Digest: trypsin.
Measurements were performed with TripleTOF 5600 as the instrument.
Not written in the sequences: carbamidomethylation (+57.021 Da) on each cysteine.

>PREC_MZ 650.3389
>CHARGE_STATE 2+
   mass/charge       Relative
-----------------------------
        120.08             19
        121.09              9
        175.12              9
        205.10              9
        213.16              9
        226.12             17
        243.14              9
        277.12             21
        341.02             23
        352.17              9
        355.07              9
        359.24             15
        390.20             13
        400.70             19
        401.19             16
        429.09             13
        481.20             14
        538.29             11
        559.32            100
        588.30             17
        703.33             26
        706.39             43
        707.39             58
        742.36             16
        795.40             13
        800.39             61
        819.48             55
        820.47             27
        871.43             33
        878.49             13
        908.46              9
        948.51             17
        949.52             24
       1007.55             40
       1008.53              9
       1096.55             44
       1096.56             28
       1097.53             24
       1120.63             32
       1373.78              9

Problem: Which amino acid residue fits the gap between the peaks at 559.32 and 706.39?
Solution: The separation is 147.07, consistent with phenylalanine (F) at residue mass 147.07.

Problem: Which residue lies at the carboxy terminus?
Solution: Arginine, symbol R.

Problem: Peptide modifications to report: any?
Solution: None to report.

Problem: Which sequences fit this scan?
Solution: {"GFFELFPSLSR": 0.99}

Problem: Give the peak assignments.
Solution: Imm-F at 120.08; y1 at 175.12; b2 at 205.10; b3 at 352.17; int FEL at 390.20; b4 at 481.20; y5 at 559.32; y6 at 706.39; y7 at 819.48; y8 at 948.51